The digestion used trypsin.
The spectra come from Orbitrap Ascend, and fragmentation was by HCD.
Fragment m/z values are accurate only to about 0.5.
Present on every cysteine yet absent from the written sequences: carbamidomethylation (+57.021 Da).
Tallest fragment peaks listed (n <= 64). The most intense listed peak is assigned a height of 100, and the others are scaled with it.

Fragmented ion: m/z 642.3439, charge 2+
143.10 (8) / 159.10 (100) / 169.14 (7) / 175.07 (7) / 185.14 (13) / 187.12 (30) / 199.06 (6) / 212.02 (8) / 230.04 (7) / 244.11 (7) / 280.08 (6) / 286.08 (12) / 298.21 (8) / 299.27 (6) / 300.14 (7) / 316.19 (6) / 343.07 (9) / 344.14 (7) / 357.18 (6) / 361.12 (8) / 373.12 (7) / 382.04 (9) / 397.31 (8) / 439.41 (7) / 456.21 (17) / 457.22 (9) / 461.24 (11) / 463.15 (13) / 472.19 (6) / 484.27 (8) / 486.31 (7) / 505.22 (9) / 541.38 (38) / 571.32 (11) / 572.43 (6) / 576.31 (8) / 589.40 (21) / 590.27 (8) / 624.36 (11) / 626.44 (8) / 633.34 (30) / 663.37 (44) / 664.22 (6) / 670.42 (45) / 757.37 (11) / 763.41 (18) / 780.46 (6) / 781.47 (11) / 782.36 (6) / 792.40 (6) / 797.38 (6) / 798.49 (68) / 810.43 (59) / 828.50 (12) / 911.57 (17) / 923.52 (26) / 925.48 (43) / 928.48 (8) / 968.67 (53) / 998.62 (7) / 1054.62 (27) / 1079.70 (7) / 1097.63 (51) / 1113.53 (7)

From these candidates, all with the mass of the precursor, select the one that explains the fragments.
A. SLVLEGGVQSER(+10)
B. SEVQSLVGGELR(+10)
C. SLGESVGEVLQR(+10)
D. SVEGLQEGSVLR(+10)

D
Compare the matched b and y ions: 3 for A, 6 for B, 2 for C and 15 for D.

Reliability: 99%
Ions assigned: 185.14 (y1), 397.31 (y3), 484.27 (y4), 541.38 (y5), 670.42 (y6), 798.49 (y7), 911.57 (y8), 456.21 (y8(2+)), 968.67 (y9), 1097.63 (y10), 187.12 (b2), 316.19 (b3), 373.12 (b4), 486.31 (b5), 780.46 (y7-18), 781.47 (y7-17), 1079.70 (y10-18), 169.14 (b2-18), 159.10 (a2), 633.34 (precursor-18(2+))